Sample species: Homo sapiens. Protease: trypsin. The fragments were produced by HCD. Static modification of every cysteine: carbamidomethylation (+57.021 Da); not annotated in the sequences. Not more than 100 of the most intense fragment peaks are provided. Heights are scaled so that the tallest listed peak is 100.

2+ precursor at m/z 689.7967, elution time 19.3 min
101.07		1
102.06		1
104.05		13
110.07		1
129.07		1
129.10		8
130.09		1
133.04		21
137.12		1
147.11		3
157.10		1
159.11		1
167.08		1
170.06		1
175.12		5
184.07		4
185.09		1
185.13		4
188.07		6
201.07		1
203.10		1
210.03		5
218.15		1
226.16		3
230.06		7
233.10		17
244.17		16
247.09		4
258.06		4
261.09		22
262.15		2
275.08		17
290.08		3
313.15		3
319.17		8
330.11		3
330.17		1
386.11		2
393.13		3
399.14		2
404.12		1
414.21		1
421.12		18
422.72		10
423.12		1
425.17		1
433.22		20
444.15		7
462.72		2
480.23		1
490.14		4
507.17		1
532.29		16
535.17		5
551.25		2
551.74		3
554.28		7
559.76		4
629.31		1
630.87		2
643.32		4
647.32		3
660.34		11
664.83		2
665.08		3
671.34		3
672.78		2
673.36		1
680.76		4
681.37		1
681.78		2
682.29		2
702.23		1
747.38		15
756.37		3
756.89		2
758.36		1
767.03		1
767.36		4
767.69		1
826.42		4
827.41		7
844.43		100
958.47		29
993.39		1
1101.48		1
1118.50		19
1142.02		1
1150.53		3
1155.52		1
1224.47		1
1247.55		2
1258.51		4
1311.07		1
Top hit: MECNPSQVNGSR
Conf.: 99%
Lower-ranked matches: -
Elemental formula: C52H87N19O21S2
Calculated mass: 1377.5765 Da
Intensity explained: 70%
Bonds covered: 11 of 11
Protein's organism: Homo sapiens
Observed mass: 1377.579 Da
Residues the ladder does not order: none
Peak labels: 175.12 -> y(1), 262.15 -> y(2), 319.17 -> y(3), 433.22 -> y(4), 532.29 -> y(5), 660.34 -> y(6), 747.38 -> y(7), 844.43 -> y(8), 422.72 -> y(8) 2+, 958.47 -> y(9), 1118.50 -> y(10), 559.76 -> y(10) 2+, 1247.55 -> y(11), 261.09 -> b(2), 421.12 -> b(3), 535.17 -> b(4), 643.32 -> y(6)-NH3, 826.42 -> y(8)-H2O, 414.21 -> y(8)-NH3 2+, 1101.48 -> y(10)-NH3, 233.10 -> a(2), 393.13 -> a(3), 507.17 -> a(4), 157.10 -> int. PS-CO, 167.08 -> int. PS-H2O, 185.09 -> int. PS, 247.09 -> int. CN-CO, 275.08 -> int. CN, 290.08 -> int. EC, 313.15 -> int. PSQ, 101.07 -> imm(Q), 102.06 -> imm(E), 104.05 -> imm(M), 133.04 -> imm(C(cam))